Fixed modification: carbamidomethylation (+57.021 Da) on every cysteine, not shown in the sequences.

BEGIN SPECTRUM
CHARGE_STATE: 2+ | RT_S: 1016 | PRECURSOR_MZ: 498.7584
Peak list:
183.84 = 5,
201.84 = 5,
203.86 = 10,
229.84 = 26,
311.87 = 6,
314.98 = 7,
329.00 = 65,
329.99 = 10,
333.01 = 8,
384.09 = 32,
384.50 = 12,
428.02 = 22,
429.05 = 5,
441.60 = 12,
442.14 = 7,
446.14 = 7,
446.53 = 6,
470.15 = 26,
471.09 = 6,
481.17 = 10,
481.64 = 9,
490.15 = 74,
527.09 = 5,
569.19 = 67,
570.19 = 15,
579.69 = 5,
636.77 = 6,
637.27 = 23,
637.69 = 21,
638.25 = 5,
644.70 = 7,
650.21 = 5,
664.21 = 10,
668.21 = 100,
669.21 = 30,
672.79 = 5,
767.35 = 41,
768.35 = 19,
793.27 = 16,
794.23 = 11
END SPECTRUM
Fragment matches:
- 203.86: y2
- 333.01: y3
- 470.15: y4
- 569.19: y5
- 668.21: y6
- 767.35: y7
- 384.09: y7 2+
- 441.60: y8 2+
- 229.84: b2
- 329.00: b3
- 428.02: b4
- 527.09: b5
- 664.21: b6
- 793.27: b7
- 314.98: y3-H2O
- 650.21: y6-H2O
- 311.87: b3-NH3
- 201.84: a2
- 429.05: b4 iso1
- 471.09: y4 iso1
- 570.19: y5 iso1
- 669.21: y6 iso1
- 768.35: y7 iso1
Peptide: NDVVVHEGK
Confidence: almost certain, 99%
Modified residues: none | Chemical formula: C42H69N13O15 | Monoisotopic mass: 995.5036 Da | Error: -1.4 ppm | Bonds covered: 7 of 8 | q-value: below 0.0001 | Neutral mass: 995.502 Da | Residues the ladder does not order: G8-K9

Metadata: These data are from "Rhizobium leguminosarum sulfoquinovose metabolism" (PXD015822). Sample origin: Rhizobium cf. leguminosarum. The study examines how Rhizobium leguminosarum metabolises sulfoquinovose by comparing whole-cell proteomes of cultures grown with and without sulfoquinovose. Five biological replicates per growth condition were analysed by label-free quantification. Sample details: material: whole cell lysate; treatment: sulfoquinovose. Cleavage enzyme: trypsin. Data were collected with CID fragmentation on LTQ Orbitrap Elite. Fragment masses are of low resolution, good to about 0.5 m/z.